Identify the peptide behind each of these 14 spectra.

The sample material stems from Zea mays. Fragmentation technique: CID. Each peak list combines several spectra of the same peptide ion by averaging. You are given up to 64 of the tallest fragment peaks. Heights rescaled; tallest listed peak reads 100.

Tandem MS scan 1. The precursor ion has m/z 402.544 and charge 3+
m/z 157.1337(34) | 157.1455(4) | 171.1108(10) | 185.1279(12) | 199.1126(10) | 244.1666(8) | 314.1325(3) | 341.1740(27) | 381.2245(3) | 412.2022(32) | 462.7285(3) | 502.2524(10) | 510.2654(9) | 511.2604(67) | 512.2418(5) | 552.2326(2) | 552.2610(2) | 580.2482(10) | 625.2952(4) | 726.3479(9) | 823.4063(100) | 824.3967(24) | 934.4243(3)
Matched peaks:
244.1666	y2
381.2245	y3
510.2654	y4
625.2952	y5
726.3479	y6
823.4063	y7
412.2022	y7(2+)
462.7285	y8(2+)
511.2604	y9(2+)
341.1740	y9(3+)
185.1279	b2
502.2524	y9-H2O(2+)
157.1337	a2
171.1108	int PT-CO
199.1126	int PT
314.1325	int PTD
512.2418	int PTPTD
824.3967	y7 M+1
Interpretation: ALPTPTDEHPK (0.99)
Molecular formula: C53H84N14O18 | Calculated mass: 1204.6088 Da | Intensity explained: 95%

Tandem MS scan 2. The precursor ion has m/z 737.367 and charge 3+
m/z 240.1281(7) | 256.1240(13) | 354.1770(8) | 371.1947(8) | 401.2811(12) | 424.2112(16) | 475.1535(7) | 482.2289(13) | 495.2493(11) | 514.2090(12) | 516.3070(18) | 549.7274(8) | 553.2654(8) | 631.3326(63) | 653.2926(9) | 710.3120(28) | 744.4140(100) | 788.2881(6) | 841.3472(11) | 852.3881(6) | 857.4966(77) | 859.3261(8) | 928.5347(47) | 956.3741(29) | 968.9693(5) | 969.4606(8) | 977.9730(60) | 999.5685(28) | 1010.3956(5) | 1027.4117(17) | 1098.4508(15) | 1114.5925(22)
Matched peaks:
401.2811	y3
516.3070	y4
631.3326	y5
744.4140	y6
857.4966	y7
928.5347	y8
999.5685	y9
1114.5925	y10
977.9730	y21(2+)
256.1240	b3
424.2112	b5
495.2493	b6
968.9693	y21-H2O(2+)
969.4606	y21-NH3(2+)
240.1281	int AAP
354.1770	int PAAGG
482.2289	int PAAGGQ
Interpretation: (ac)-AAAPAAGGQGGGGMDAALLDDIIR (0.90)
Molecular formula: C92H152N28O33S | Calculated mass: 2209.0797 Da | Intensity explained: 74%

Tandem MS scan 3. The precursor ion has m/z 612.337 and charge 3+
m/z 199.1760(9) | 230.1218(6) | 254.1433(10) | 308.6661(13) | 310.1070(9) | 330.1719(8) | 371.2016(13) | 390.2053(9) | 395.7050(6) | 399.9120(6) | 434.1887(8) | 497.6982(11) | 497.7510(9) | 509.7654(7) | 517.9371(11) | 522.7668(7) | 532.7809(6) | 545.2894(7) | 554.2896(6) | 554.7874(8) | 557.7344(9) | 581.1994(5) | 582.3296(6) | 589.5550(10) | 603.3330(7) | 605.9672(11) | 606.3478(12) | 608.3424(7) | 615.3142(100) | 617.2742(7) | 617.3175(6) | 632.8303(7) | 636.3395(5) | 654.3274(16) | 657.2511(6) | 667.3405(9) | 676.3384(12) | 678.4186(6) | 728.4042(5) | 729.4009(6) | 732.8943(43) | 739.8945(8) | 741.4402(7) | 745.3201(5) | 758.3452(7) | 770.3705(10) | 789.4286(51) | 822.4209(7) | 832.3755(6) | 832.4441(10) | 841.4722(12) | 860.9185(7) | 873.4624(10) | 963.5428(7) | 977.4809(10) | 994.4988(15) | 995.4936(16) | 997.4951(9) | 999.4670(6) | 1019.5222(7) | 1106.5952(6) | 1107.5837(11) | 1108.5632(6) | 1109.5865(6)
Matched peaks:
390.2053	y3
615.3142	y5
728.4042	y6
841.4722	y7
632.8303	y12(2+)
676.3384	y13(2+)
732.8943	y14(2+)
789.4286	y15(2+)
371.2016	b3
822.4209	b8
994.4988	b10
497.7510	b10(2+)
1107.5837	b11
554.2896	b11(2+)
1109.5865	y11-H2O
667.3405	y13-H2O(2+)
873.4624	y16-H2O(2+)
545.2894	b11-H2O(2+)
230.1218	a2
995.4936	b10 M+1
Interpretation: AWILSHGGATLIPQWGK (0.99)
Molecular formula: C87H131N23O21 | Calculated mass: 1833.9890 Da | Intensity explained: 50%

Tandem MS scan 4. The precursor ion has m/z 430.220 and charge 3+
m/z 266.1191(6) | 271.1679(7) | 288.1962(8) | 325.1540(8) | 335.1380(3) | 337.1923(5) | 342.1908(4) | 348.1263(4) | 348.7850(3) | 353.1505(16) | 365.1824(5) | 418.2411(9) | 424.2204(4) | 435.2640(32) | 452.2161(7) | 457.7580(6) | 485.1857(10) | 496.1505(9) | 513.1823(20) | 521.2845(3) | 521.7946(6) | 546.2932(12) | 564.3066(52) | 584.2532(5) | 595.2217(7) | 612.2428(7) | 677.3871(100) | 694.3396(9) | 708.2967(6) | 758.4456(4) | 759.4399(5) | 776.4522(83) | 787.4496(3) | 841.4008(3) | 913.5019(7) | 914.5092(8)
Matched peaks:
288.1962	y2
435.2640	y3
564.3066	y4
677.3871	y5
776.4522	y6
913.5019	y7
521.2845	y9(2+)
513.1823	b5
612.2428	b6
271.1679	y2-NH3
418.2411	y3-NH3
546.2932	y4-H2O
758.4456	y6-H2O
759.4399	y6-NH3
485.1857	a5
584.2532	a6
266.1191	int GAH
342.1908	int VLE
353.1505	int SGAH
365.1824	int GAHV
914.5092	y7 M+1
Interpretation: C(cam)SGAHVLEFLR (0.99)
Molecular formula: C56H89N17O16S | Calculated mass: 1287.6394 Da | Intensity explained: 83%

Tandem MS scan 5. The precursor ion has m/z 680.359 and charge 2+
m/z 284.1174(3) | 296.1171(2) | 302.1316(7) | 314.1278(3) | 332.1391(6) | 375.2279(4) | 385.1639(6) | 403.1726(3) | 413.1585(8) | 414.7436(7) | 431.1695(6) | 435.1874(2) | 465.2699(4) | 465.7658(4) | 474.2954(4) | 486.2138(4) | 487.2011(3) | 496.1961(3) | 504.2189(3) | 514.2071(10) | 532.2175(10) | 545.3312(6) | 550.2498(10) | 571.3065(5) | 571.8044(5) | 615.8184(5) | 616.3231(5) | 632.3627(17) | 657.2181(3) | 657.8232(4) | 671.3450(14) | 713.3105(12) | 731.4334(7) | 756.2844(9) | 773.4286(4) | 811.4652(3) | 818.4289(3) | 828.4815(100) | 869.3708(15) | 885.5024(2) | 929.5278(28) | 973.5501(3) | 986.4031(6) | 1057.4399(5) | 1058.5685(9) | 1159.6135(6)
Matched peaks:
375.2279	y3
474.2954	y4
545.3312	y5
632.3627	y6
731.4334	y7
828.4815	y8
414.7436	y8(2+)
929.5278	y9
465.2699	y9(2+)
1058.5685	y10
1159.6135	y11
302.1316	b3
431.1695	b4
532.2175	b5
571.3065	y11-H2O(2+)
571.8044	y11-NH3(2+)
284.1174	b3-H2O
413.1585	b4-H2O
514.2071	b5-H2O
403.1726	a4
504.2189	a5
671.3450	p-H2O(2+)
314.1278	int TET-H2O
332.1391	int TET
465.7658	y9(2+) M+1
Interpretation: AETETPVSAVSIR (0.99)
Molecular formula: C57H98N16O22 | Calculated mass: 1358.7042 Da | Intensity explained: 72%

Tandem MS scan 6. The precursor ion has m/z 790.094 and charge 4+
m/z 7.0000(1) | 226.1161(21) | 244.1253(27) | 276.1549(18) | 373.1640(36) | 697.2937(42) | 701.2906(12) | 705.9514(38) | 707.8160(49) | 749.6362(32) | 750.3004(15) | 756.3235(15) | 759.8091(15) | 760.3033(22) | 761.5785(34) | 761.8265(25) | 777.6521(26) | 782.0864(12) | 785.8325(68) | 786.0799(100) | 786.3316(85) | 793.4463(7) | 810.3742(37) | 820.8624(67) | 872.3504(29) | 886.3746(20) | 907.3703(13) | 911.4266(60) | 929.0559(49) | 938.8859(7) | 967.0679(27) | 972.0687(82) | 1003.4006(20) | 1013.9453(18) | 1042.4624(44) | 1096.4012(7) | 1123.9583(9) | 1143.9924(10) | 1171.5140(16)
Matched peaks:
276.1549	y2
697.2937	y5
810.3742	y6
911.4266	y7
1042.4624	y8
1171.5140	y9
707.8160	y11(2+)
820.8624	y13(2+)
1013.9453	y16(2+)
886.3746	y21(3+)
929.0559	y23(3+)
972.0687	y24(3+)
244.1253	b2
373.1640	b3
872.3504	b15(2+)
705.9514	b18(3+)
1123.9583	b19(2+)
749.6362	b19(3+)
226.1161	b2-H2O
750.3004	b13-H2O(2+)
785.8325	p-NH3(4+)
786.0799	p-NH3(4+) M+1
786.3316	p-NH3(4+) M+2
Interpretation: DKEGAEN(deam)EEQEKEPEDKEMTLEEYEK (0.90); else DKEGAENEEQ(deam)EKEPEDKEMTLEEYEK (0.10)
Molecular formula: C130H201N31O58S | Calculated mass: 3156.3452 Da | Intensity explained: 79%

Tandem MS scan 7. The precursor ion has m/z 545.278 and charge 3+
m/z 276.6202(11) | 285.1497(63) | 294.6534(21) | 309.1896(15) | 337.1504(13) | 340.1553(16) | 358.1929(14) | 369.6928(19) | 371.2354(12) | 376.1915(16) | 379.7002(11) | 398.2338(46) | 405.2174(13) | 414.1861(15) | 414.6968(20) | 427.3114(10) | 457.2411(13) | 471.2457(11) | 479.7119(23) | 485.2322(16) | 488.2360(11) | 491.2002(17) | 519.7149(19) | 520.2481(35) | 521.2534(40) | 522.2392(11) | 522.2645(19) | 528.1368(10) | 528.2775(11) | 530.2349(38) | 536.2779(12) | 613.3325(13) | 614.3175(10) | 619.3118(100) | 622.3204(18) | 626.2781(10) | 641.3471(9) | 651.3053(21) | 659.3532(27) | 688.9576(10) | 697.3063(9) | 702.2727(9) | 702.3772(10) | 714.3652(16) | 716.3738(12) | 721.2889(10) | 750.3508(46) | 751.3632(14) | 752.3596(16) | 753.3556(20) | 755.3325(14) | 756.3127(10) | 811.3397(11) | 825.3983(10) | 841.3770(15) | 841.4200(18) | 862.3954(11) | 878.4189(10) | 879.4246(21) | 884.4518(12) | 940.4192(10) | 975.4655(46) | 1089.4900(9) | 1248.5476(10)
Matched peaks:
405.2174	y3
520.2481	y4
619.3118	y5
750.3508	y6
878.4189	y7
975.4655	y8
488.2360	y8(2+)
1089.4900	y9
285.1497	b3
398.2338	b4
659.3532	b6
884.4518	b8
479.7119	y8-NH3(2+)
528.2775	b5-NH3
641.3471	b6-H2O
340.1553	int NPQ
751.3632	y6 M+1
Interpretation: AVNLFNPQMVDMVR (0.99)
Molecular formula: C71H116N20O20S2 | Calculated mass: 1632.8116 Da | Intensity explained: 41%

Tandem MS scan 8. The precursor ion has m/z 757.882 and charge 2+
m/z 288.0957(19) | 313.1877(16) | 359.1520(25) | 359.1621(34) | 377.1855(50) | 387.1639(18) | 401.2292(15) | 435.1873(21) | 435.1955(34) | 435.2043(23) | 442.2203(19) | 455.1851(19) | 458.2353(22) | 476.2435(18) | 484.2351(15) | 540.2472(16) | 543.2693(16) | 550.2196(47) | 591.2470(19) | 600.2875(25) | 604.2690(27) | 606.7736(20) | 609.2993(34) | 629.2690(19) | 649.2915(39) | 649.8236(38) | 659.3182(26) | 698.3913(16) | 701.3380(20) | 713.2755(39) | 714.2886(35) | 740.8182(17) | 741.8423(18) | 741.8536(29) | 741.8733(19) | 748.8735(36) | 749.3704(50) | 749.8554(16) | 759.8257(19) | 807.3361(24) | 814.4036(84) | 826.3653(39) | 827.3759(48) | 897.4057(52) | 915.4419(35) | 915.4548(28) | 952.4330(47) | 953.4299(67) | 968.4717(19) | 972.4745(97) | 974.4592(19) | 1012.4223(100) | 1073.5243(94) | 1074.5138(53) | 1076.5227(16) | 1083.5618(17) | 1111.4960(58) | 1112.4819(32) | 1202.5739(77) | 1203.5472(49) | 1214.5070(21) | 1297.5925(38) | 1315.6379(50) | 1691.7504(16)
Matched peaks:
814.4036	y6
915.4548	y7
458.2353	y7(2+)
972.4745	y8
1073.5243	y9
1202.5739	y10
1315.6379	y11
313.1877	b3
442.2203	b4
543.2693	b5
600.2875	b6
701.3380	b7
649.8236	y11-NH3(2+)
748.8735	p-H2O(2+)
749.3704	p-NH3(2+)
1074.5138	y9 M+1
Interpretation: AQIETGTPYMLYK (0.99)
Molecular formula: C69H107N15O21S | Calculated mass: 1513.7487 Da | Intensity explained: 33%

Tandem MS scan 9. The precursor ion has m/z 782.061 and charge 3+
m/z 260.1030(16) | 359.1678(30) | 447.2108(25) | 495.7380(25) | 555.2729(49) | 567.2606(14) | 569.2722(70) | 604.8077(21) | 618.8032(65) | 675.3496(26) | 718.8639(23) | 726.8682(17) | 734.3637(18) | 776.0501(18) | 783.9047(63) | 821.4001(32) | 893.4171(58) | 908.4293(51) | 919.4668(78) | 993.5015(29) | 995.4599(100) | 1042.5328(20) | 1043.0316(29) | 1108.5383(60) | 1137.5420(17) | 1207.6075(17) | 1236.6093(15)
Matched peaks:
734.3637	y6
821.4001	y7
908.4293	y8
995.4599	y9
1108.5383	y10
1207.6075	y11
1043.0316	y19(2+)
260.1030	b2
567.2606	b5
893.4171	b8
447.2108	b8(2+)
495.7380	b9(2+)
1137.5420	b10
569.2722	b10(2+)
1236.6093	b11
618.8032	b11(2+)
675.3496	b12(2+)
718.8639	b13(2+)
359.1678	y6-NH3(2+)
776.0501	p-H2O(3+)
Interpretation: C(cam)VAVHPTQPFVISSSDDMLIK (0.99)
Molecular formula: C103H166N26O32S2 | Calculated mass: 2343.1603 Da | Intensity explained: 72%

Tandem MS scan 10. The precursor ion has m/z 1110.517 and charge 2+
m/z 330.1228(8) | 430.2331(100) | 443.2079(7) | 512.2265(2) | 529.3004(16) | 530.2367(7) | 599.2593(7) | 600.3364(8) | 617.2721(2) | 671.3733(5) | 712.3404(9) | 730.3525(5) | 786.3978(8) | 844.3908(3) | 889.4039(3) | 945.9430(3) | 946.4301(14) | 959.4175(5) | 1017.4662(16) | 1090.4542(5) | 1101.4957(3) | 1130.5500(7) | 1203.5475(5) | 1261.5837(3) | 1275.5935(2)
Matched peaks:
430.2331	y4
529.3004	y5
600.3364	y6
671.3733	y7
786.3978	y8
946.4301	y9
1017.4662	y10
1130.5500	y11
1261.5837	y12
889.4039	y17(2+)
945.9430	y18(2+)
330.1228	b3
443.2079	b4
530.2367	b5
617.2721	b6
730.3525	b7
844.3908	b8
959.4175	b9
1090.4542	b10
1203.5475	b11
512.2265	b5-H2O
599.2593	b6-H2O
712.3404	b7-H2O
1101.4957	p-H2O(2+)
Interpretation: DDVLSSLNDMLAC(cam)DAAVPASR (0.99)
Molecular formula: C90H150N26O35S2 | Calculated mass: 2219.0198 Da | Intensity explained: 99%

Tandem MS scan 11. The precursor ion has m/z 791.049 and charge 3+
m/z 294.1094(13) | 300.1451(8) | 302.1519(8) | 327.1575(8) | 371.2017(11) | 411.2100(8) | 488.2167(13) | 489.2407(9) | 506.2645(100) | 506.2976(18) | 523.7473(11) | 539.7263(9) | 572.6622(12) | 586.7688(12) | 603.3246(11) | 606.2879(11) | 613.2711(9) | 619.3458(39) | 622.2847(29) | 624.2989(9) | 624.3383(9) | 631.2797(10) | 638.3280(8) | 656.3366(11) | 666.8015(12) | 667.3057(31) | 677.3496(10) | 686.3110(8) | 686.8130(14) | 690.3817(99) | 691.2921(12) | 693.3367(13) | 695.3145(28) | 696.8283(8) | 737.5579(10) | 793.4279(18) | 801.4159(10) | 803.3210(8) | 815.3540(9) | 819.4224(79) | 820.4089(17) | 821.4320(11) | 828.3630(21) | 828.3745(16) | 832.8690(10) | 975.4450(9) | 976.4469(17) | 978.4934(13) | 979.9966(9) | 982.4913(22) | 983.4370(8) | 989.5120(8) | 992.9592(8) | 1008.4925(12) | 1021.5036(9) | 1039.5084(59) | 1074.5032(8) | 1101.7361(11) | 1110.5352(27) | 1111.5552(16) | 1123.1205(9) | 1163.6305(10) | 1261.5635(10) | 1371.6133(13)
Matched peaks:
506.2645	y4
619.3458	y5
690.3817	y6
819.4224	y7
982.4913	y8
1039.5084	y9
1110.5352	y10
656.3366	b9
828.3745	b11
975.4450	b12
1261.5635	b16
489.2407	y4-NH3
801.4159	y7-H2O
1021.5036	y9-H2O
992.9592	y21-NH3(2+)
638.3280	b9-H2O
1371.6133	b18-H2O
1111.5552	y10 M+1
Interpretation: AAGLGAGASN(deam)GFAGSAAGYEALPSFR (0.90)
Molecular formula: C104H155N29O35 | Calculated mass: 2370.1240 Da | Intensity explained: 49%

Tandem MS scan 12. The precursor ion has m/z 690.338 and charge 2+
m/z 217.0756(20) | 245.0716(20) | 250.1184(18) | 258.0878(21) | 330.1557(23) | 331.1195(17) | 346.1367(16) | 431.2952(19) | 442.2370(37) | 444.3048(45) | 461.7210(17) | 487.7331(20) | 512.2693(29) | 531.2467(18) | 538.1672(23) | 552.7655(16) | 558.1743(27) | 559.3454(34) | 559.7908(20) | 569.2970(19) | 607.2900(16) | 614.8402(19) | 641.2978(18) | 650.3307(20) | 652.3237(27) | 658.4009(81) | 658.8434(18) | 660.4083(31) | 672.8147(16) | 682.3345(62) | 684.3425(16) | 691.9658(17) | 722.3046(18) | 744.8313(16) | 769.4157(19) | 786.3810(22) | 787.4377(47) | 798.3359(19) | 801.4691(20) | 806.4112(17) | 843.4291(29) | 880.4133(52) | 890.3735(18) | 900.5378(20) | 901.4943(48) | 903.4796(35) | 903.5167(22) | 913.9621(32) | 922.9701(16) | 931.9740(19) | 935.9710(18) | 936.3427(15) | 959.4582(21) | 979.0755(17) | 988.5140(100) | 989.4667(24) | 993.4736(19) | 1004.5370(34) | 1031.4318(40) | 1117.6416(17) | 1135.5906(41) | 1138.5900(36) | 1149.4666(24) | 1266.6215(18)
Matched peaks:
444.3048	y4
559.3454	y5
658.4009	y6
787.4377	y7
901.4943	y8
988.5140	y9
1135.5906	y10
245.0716	b2
936.3427	b8
769.4157	y7-H2O
442.2370	y8-H2O(2+)
559.7908	y10-NH3(2+)
1031.4318	b9-H2O
217.0756	a2
331.1195	int SNE
Interpretation: DEFSNEVDLLAK (0.99)
Molecular formula: C60H94N14O23 | Calculated mass: 1378.6616 Da | Intensity explained: 34%

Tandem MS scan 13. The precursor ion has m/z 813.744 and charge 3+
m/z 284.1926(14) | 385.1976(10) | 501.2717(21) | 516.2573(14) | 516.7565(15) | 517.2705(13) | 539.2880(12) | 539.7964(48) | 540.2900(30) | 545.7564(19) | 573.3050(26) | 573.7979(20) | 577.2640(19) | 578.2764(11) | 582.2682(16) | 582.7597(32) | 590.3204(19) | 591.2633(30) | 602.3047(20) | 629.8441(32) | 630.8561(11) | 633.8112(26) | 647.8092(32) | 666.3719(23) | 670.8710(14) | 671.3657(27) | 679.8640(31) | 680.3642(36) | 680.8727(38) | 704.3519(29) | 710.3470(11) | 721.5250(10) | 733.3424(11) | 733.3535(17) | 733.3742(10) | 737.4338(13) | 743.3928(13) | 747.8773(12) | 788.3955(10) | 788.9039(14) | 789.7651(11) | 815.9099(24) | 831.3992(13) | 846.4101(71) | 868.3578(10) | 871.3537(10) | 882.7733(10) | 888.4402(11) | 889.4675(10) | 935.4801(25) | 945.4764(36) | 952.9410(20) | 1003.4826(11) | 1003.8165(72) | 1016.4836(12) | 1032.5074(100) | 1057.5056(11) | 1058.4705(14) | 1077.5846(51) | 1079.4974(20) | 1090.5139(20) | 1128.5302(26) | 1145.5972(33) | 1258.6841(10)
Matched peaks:
846.4101	y7
945.4764	y8
1032.5074	y9
516.7565	y9(2+)
1145.5972	y10
573.3050	y10(2+)
1258.6841	y11
629.8441	y11(2+)
284.1926	b3
591.2633	b11(2+)
647.8092	b12(2+)
704.3519	b13(2+)
747.8773	b14(2+)
1090.5139	b20(2+)
1003.4826	b10-H2O
582.2682	b11-H2O(2+)
582.7597	b11-NH3(2+)
788.3955	b15-H2O(2+)
788.9039	b15-NH3(2+)
573.7979	y10(2+) M+1
Interpretation: ALVLNNHDGSC(cam)ILSVDDLNEIK (0.90)
Molecular formula: C103H171N29O37S | Calculated mass: 2438.2111 Da | Intensity explained: 39%

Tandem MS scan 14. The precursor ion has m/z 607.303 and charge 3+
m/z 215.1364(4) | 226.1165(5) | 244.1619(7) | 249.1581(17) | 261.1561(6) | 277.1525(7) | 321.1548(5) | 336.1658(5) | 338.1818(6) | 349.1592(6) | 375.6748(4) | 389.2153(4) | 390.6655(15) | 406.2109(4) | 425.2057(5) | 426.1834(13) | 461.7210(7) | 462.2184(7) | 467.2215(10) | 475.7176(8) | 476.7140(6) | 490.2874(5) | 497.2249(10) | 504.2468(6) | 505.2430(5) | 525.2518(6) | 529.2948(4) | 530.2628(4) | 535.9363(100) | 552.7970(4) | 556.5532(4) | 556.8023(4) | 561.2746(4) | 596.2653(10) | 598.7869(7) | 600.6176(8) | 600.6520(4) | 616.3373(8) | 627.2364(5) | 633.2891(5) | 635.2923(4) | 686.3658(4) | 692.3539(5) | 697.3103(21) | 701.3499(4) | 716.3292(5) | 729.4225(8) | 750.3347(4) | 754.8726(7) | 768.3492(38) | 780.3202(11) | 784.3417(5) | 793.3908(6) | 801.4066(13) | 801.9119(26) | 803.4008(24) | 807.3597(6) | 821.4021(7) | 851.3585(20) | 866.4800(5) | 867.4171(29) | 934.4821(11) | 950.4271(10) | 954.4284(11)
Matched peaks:
616.3373	y5
729.4225	y6
866.4800	y7
490.2874	y8(2+)
754.8726	y13(2+)
803.4008	y14(2+)
535.9363	y14(3+)
Interpretation: DVPGNENDLHLQELAR (0.90)
Molecular formula: C76H122N24O28 | Calculated mass: 1818.8860 Da | Intensity explained: 25%